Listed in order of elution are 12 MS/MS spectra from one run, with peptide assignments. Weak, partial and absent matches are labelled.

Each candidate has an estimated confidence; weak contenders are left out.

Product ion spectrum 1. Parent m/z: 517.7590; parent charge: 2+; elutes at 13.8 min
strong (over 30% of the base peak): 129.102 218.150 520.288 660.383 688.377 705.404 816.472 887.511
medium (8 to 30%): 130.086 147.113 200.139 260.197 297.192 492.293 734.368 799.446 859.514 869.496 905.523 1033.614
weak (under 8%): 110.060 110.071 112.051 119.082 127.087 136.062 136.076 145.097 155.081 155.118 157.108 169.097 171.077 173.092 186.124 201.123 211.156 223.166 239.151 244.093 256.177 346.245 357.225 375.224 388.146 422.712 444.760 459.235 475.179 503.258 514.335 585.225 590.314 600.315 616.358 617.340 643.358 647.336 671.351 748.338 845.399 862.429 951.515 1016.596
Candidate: ATQSGSQDLK
Probability: 90%
Alternatives: nothing close
Species: Homo sapiens
Marked peaks: y1-H2O (129.102), y1-NH3 (130.086), a2 (145.097), y1 (147.113), b2-H2O (155.081), b2 (173.092), y2 (260.197), y3 (375.224), y8-H2O++ (422.712), y5 (590.314), y6 (647.336), y7 (734.368), y8-NH3 (845.399), y8 (862.429)
Another precursor seems to contribute: RVTYPAKAK/2 at m/z 517.31, with y2 (218.150), b2 (256.177), y3 (346.245), b3 (357.225), y5 (514.335), b4 (520.288), b5 (617.340), b6 (688.377), b7 (816.472), b8 (887.511)

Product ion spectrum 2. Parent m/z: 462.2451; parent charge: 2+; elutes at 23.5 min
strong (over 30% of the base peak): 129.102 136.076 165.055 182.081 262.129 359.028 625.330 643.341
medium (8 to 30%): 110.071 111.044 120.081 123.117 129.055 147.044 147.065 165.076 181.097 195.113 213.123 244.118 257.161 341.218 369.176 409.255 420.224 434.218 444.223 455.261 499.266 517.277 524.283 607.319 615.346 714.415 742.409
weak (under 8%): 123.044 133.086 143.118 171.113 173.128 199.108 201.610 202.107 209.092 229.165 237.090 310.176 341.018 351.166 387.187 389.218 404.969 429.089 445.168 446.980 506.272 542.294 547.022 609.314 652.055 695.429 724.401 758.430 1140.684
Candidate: KGAPTSTVY
Probability: 99%
Alternatives: nothing close
Species: Homo sapiens
Marked peaks: immonium Y (136.076), y1 (182.081), a3 (229.165), b3 (257.161), internal-PTST (387.187), b5 (455.261), b6-H2O (524.283), b6 (542.294), a7 (615.346), b7-H2O (625.330), b7 (643.341), a8 (714.415), b8-H2O (724.401), b8 (742.409)

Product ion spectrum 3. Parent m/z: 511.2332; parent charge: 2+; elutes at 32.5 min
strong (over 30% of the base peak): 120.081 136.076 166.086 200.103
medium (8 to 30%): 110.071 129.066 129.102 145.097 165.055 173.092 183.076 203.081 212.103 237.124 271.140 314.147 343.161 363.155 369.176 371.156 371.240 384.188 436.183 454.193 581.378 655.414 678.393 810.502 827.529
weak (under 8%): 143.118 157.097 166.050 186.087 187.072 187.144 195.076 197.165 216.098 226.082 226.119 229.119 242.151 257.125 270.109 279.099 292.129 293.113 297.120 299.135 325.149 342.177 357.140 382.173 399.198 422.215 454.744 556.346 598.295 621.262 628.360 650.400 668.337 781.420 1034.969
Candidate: AQNPSGETAF
Probability: 75%
Alternatives: nothing close
Marked peaks: immonium F (120.081), y1 (166.086), b2-NH3 (183.076), b2 (200.103), y2 (237.124), b3-NH3 (297.120), internal-NPS (299.135), b3 (314.147), internal-PSGE (371.156)

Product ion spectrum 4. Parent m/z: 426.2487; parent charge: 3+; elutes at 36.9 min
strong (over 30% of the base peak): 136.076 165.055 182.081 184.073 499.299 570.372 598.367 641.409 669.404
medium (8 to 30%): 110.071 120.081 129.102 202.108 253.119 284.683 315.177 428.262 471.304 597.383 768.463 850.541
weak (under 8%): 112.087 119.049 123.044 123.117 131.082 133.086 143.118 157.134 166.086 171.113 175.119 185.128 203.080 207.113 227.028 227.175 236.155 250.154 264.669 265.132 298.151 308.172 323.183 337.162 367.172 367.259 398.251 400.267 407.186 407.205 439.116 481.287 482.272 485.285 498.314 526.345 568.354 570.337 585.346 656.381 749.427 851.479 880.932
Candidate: not identified

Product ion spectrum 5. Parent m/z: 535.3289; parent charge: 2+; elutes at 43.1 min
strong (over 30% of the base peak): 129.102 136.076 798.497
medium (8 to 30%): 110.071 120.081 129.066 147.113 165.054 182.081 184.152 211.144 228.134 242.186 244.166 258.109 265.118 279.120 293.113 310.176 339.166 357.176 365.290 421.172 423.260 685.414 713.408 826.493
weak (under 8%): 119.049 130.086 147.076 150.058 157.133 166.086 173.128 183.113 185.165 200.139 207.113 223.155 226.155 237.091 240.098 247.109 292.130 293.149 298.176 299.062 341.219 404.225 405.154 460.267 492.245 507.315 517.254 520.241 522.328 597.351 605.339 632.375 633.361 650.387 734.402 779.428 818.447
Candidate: GVFRGPVLPK
Probability: 85%
Alternatives: nothing close
Species: Homo sapiens
Marked peaks: immonium F (120.081), a2 (129.102), y1-NH3 (130.086), y1 (147.113), y2-H2O (226.155), y2 (244.166), b4 (460.267), a7 (685.414), b7 (713.408), a8 (798.497), b8 (826.493)
Another precursor seems to contribute: GAYEQVIKY/2 at m/z 535.78, with b2 (129.066), y1 (182.081), b3 (292.130), y2 (310.176), b4 (421.172), y3 (423.260), y4 (522.328), y5 (650.387), y6 (779.428)

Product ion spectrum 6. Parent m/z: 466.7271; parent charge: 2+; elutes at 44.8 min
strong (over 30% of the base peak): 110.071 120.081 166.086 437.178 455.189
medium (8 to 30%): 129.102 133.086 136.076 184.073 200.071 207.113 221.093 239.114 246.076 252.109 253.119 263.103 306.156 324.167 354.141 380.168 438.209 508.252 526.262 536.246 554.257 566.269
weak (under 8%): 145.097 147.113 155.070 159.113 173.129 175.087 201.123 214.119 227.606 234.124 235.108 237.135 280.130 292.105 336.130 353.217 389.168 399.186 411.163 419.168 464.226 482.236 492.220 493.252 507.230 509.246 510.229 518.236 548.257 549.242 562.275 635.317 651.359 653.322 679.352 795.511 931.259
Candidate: HTDTVVNF
Probability: 99%
Alternatives: nothing close
Species: Homo sapiens
Marked peaks: immonium H (110.071), immonium F (120.081), y1 (166.086), internal-TV-CO (173.129), internal-TV (201.123), internal-VN (214.119), b2 (239.114), y2-NH3 (263.103), y2 (280.130), b3-H2O (336.130), b3 (354.141), b4-H2O (437.178), b4 (455.189), a5 (526.262), b5-H2O (536.246), b5 (554.257), b6-H2O (635.317), b6 (653.322)
Another precursor seems to contribute: SVHNAGISF/2 at m/z 466.24, with y2 (253.119), b3 (324.167), b4 (438.209), b5 (509.246), b6 (566.269), b7 (679.352)

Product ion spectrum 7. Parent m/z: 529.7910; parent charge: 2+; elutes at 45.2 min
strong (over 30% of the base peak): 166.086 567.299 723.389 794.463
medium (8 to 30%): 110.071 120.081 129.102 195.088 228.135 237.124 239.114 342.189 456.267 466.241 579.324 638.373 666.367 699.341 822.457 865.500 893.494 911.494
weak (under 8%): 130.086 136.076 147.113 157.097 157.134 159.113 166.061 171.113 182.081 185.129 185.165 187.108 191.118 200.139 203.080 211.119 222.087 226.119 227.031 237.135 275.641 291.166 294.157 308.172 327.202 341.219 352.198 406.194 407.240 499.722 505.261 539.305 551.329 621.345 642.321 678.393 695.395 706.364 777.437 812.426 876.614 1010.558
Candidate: RANPQVGVAF
Probability: 95%
Alternatives: nothing close
Species: Homo sapiens
Marked peaks: immonium F (120.081), internal-VG-CO (129.102), internal-VG (157.097), y1 (166.086), internal-VA (171.113), internal-QV-CO (200.139), b2-NH3 (211.119), internal-PQ (226.119), internal-QV (228.135), y2 (237.124), b5-NH3++ (275.641), internal-VGVA (327.202), b3 (342.189), a5 (539.305), b5 (567.299), a6 (638.373), b6 (666.367), a7 (695.395), b7-NH3 (706.364), b7 (723.389), a8 (794.463), b8 (822.457), a9 (865.500), b9 (893.494)

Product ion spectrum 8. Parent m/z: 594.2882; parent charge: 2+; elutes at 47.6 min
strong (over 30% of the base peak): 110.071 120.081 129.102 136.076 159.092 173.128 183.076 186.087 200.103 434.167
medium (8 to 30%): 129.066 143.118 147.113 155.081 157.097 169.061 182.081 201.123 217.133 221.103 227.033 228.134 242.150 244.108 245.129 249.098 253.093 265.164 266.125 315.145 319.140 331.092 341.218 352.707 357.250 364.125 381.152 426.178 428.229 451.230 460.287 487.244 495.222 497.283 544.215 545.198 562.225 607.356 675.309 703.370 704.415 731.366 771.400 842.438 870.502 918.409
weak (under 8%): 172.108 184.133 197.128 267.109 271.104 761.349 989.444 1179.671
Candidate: GQLQEAIEHY
Probability: 90%
Alternatives: nothing close
Species: Homo sapiens
Marked peaks: immonium H (110.071), immonium Y (136.076), b2-NH3 (169.061), y1 (182.081), b2 (186.087), y2 (319.140), y6 (761.349)
Another precursor seems to contribute: AQAGWLQHDY/2 at m/z 594.78, with b2 (200.103), y3 (434.167), y4 (562.225), y5 (675.309), y7 (918.409), y8 (989.444)

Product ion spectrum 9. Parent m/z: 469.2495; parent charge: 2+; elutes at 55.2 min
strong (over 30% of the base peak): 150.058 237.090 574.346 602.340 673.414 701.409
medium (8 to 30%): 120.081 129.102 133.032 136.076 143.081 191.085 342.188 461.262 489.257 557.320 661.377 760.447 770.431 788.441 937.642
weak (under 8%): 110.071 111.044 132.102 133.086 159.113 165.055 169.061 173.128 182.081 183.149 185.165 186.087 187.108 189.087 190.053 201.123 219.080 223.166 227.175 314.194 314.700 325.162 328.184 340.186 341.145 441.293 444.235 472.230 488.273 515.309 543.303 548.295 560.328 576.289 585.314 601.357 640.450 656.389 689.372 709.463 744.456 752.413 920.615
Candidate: GQRFLVSM
Probability: 98%
Alternatives: nothing close
Species: Homo sapiens
Marked peaks: immonium F (120.081), y1 (150.058), internal-VS-CO (159.113), b2-NH3 (169.061), b2 (186.087), internal-VS (187.108), y2-H2O (219.080), y2 (237.090), a3 (314.194), b3-NH3 (325.162), b3 (342.188), a4 (461.262), b4-NH3 (472.230), b4 (489.257), a5 (574.346), b5-NH3 (585.314), b5 (602.340), a6 (673.414), b6 (701.409), y6 (752.413), a7 (760.447), b7-H2O (770.431), b7 (788.441)

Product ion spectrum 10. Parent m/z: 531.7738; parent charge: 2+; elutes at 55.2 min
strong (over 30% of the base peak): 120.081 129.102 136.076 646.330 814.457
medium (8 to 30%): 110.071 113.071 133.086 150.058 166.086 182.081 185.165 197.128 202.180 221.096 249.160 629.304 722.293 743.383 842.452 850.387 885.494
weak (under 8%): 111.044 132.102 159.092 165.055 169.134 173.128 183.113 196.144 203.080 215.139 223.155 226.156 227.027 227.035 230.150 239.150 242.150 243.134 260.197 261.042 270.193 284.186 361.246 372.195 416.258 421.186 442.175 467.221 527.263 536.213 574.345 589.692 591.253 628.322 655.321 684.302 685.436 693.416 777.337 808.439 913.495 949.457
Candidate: RLFNDPVAM
Probability: 85%
Alternatives: nothing close
Species: Homo sapiens
Marked peaks: immonium F (120.081), y1 (150.058), y2 (221.096), b2 (270.193), b6++ (372.195), b5-H2O (628.322), b5-NH3 (629.304), b5 (646.330), b6 (743.383), a7 (814.457), b7 (842.452), a8 (885.494), b8 (913.495)

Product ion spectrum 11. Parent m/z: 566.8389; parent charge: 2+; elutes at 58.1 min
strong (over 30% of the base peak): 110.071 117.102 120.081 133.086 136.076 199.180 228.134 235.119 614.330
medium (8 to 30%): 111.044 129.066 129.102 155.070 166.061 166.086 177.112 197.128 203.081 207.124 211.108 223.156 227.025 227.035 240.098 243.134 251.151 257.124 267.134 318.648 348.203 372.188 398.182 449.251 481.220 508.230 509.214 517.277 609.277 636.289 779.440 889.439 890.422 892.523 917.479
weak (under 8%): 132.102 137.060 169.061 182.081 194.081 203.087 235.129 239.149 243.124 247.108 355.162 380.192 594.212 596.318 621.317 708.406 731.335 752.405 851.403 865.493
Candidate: none found

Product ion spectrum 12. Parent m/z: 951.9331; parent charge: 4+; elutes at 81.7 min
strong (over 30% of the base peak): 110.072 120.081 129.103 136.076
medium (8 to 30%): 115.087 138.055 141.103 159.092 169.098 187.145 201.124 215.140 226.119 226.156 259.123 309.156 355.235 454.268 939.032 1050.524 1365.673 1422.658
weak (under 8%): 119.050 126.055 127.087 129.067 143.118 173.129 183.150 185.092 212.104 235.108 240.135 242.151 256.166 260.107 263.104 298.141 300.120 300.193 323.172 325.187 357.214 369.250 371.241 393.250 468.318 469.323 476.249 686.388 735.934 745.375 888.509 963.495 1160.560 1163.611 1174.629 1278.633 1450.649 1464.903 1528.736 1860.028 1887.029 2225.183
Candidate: no reliable match

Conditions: Organism(s): Homo sapiens. Experimental condition: material: lung tumor tissue; clinical group: non-small cell lung carcinoma; extract: MHC class I immunoprecipitation (W6/32), eluted peptides. There was no protease digestion in this experiment. Measured on orbitrap.